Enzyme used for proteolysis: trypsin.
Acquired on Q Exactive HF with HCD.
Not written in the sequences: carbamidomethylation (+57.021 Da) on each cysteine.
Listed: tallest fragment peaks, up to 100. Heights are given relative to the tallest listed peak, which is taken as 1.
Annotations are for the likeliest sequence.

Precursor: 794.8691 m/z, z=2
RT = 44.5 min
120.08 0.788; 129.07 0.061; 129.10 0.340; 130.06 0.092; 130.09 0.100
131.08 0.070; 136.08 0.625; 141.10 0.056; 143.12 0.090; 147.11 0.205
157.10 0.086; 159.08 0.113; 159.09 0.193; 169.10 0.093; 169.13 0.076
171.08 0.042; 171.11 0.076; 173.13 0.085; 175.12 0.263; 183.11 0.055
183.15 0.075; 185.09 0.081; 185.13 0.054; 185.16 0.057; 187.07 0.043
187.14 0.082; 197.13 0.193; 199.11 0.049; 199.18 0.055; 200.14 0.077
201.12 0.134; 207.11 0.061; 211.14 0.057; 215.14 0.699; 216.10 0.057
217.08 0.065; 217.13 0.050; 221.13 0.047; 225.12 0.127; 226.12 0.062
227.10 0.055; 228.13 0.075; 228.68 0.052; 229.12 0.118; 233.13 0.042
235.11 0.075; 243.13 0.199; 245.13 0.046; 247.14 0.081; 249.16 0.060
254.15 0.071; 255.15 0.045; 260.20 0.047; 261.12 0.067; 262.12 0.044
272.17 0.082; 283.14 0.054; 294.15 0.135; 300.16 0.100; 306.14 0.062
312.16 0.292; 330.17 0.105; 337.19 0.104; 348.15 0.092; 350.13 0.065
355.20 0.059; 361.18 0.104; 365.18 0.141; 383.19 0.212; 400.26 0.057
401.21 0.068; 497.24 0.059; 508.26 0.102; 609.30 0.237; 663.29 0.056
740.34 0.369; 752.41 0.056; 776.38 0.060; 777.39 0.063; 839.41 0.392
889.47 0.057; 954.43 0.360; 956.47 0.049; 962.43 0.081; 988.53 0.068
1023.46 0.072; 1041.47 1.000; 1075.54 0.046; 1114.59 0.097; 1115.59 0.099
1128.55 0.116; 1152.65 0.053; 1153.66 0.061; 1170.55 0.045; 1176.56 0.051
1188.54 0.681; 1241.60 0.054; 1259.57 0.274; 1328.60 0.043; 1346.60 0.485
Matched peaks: y9 = 1041.47, immonium F = 120.08, a2 = 215.14, y10 = 1188.54, y12 = 1346.60, y7 = 839.41, y6 = 740.34, y8 = 954.43, b3-H2O = 312.16, y11 = 1259.57, y1 = 175.12, y5 = 609.30, b4-H2O = 383.19, b2 = 243.13, internal LS = 201.12, b2-H2O = 225.12, internal SA = 159.08, b3 = 330.17, y3 = 361.18, y4 = 508.26, internal LS-CO = 173.13, b9-H2O = 962.43, internal FS = 235.11, y9-H2O = 1023.46, internal SA-CO = 131.08, b4 = 401.21, internal FSD = 350.13, internal SAF = 306.14, internal FS-CO = 207.11, internal LS-H2O = 183.11, y12-H2O = 1328.60, internal GE = 187.07
Ranked matches: {"ELSAFSDVMTFGER": 0.99}
Chemical formula: C69H105N17O24S
Monoisotopic mass: 1587.7239 Da
Precursor mass error: -0.2 ppm
Explained intensity: 57%
Cleavages seen: 11 of 13
Neutral mass: 1587.724 Da